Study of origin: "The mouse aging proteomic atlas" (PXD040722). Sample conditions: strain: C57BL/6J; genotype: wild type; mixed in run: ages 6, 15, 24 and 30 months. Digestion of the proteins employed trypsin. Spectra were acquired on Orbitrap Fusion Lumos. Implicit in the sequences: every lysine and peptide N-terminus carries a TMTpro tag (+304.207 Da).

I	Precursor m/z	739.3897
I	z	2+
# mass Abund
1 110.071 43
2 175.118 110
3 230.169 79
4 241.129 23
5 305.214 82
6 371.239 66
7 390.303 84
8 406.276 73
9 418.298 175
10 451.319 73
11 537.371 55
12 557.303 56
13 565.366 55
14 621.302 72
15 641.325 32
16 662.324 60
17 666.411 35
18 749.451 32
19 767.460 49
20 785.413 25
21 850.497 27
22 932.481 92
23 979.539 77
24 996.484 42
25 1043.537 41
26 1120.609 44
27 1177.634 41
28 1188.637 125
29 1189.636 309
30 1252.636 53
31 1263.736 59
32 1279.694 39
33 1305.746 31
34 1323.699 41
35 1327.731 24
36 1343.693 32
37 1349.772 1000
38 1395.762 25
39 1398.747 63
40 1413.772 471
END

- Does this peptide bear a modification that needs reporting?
  Yes. Modification list: oxidation on M5 and oxidation on M8.

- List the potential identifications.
  LFTTM(ox)ELM(ox)R - confident

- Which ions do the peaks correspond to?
  - y1, 175.118
- whole tag, 305.214
- y3-CH4SO, 371.239
- a1, 390.303
- b1, 418.298
- a2, 537.371
- b2, 565.366
- b3, 666.411
- b4-H2O, 749.451
- b4, 767.460
- b5-CH4SO, 850.497
- b6-CH4SO, 979.539
- y8-CH4SO, 996.484
- b6, 1043.537